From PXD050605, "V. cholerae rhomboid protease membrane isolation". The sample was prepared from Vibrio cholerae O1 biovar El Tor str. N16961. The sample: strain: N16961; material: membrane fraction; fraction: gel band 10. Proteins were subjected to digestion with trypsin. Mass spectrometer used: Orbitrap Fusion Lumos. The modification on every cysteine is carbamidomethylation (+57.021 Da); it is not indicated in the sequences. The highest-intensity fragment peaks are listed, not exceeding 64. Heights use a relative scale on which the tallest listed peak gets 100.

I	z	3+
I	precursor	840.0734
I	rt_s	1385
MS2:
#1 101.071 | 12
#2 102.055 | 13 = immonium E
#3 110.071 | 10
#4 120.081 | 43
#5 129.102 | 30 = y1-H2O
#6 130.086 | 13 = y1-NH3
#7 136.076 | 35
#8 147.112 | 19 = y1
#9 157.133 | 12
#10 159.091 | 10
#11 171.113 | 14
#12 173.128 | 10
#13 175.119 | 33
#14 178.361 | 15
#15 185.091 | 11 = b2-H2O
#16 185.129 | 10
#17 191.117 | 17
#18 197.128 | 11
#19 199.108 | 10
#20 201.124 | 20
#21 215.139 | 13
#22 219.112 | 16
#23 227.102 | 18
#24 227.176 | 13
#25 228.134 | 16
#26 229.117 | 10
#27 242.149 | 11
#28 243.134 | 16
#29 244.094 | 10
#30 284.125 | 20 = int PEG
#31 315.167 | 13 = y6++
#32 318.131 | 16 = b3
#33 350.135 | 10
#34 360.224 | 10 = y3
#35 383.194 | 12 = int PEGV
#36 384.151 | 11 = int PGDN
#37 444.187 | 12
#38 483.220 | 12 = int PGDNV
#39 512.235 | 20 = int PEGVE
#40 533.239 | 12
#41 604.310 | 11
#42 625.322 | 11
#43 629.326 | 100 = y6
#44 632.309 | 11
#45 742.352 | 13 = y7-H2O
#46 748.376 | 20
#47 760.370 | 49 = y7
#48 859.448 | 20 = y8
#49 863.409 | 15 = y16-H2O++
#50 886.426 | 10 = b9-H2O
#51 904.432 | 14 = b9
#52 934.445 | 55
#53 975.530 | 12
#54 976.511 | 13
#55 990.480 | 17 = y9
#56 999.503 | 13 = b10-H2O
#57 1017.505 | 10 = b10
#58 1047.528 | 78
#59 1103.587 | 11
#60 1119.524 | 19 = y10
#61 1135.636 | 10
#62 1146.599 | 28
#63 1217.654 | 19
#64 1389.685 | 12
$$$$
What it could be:
1. TTDVTGSIELPEGVEMVMPGDNVK 0.90
Formula: C106H176N26O40S2 | Explained intensity: 40%